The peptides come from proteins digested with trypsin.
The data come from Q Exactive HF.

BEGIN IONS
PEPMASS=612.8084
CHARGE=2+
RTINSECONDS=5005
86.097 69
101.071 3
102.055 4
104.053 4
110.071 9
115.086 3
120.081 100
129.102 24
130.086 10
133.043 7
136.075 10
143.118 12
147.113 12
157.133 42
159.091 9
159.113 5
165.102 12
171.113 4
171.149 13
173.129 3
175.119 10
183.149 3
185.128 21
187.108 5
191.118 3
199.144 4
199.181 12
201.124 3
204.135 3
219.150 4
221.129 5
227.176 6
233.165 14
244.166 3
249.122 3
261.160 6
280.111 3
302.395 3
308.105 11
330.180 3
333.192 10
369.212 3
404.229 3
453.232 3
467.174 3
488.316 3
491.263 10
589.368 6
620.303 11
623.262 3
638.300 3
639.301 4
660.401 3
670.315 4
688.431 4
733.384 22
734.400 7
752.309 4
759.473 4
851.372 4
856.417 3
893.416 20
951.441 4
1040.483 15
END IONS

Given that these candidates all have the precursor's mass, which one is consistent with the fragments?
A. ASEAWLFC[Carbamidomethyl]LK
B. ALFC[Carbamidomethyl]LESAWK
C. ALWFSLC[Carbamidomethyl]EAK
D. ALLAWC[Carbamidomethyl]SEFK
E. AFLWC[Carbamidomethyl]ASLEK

B. Count of matched b and y ions: 1 for A, 9 for B, 4 for C, 3 for D and 2 for E.

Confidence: 99%
Assigned peaks:
- Imm-L/I, 86.097
- Imm-E, 102.055
- Imm-F, 120.081
- y1-H2O, 129.102
- y1-NH3, 130.086
- Imm-C(cam), 133.043
- y1, 147.113
- a2, 157.133
- Imm-W, 159.091
- b2, 185.128
- LF-CO internal, 233.165
- LF internal, 261.160
- FC[Carbamidomethyl]-CO internal, 280.111
- FC[Carbamidomethyl] internal, 308.105
- y2, 333.192
- y3, 404.229
- y4, 491.263
- y5, 620.303
- y6, 733.384
- y7, 893.416
- y8, 1040.483